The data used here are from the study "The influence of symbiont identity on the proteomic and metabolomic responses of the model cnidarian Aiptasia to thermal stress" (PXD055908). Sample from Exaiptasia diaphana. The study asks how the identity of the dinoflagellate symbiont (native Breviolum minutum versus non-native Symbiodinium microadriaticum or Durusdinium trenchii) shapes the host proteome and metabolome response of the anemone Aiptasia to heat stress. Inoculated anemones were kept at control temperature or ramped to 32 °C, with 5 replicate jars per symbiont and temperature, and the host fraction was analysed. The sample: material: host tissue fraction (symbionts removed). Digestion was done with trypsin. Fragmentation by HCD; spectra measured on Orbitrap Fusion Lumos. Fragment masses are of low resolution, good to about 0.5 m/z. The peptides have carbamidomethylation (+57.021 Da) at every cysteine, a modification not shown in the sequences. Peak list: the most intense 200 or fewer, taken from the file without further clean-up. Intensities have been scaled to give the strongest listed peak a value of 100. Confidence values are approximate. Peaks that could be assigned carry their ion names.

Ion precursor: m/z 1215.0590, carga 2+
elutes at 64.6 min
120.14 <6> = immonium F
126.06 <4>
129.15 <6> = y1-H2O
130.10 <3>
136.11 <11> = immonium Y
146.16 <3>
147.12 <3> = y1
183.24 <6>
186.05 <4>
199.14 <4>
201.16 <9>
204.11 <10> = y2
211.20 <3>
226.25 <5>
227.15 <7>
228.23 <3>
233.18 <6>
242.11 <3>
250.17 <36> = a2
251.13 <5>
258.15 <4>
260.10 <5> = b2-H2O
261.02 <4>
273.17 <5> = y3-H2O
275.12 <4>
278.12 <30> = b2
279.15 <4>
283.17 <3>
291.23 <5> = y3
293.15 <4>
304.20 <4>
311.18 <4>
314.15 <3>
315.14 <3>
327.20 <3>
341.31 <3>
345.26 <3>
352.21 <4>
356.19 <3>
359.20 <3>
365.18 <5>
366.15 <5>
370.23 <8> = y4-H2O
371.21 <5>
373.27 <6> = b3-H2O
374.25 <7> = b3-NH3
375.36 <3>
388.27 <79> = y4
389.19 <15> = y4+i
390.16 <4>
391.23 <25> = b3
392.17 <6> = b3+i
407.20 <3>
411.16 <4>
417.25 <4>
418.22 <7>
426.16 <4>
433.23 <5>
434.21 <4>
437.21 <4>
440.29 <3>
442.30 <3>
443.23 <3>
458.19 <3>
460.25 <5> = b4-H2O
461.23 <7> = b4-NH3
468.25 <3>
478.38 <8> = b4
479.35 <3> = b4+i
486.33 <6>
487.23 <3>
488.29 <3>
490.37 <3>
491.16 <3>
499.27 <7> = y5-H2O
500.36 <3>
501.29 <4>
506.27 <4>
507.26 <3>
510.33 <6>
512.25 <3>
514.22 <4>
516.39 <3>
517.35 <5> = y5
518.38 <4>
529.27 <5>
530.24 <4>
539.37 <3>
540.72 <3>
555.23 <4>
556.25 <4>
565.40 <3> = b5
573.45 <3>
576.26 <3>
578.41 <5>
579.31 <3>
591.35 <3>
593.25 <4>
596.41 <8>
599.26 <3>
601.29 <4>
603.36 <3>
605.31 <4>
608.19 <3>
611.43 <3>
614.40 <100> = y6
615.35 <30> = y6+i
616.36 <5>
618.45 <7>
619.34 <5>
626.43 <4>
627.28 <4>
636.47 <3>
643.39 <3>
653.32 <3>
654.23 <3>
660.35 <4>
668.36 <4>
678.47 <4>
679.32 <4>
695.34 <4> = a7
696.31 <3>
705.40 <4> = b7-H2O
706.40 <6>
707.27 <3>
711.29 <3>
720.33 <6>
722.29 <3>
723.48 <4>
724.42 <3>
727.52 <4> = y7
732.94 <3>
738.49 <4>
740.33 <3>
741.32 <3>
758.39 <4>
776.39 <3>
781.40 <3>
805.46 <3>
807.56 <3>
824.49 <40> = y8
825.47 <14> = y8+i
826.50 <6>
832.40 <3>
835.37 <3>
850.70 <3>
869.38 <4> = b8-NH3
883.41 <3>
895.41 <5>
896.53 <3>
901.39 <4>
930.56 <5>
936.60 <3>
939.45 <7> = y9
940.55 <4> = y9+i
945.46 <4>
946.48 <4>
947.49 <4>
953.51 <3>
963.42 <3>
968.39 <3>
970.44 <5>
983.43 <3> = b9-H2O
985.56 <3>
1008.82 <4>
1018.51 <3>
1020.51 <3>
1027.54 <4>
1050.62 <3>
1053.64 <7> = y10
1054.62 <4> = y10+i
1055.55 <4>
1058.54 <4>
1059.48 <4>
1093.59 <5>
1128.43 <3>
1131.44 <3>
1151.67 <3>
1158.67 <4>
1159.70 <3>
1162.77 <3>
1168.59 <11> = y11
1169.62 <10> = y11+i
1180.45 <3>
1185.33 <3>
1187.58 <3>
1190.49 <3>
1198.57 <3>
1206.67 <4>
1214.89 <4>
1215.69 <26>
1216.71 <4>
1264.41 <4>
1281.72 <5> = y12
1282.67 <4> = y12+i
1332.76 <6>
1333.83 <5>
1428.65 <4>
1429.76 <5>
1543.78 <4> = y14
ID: NYISSASYDFLDNDPIPEPSGK
Estimated confidence: very strong, 99%
Other contenders: none in contention
PTMs: none
Molecular formula: C108H157N25O39
Mass error: -1.5 ppm
Cleavages seen: 17 of 21
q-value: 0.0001
From protein: P/Homo B domain-containing protein (A0A913XEK6)
Protein positions: 157-178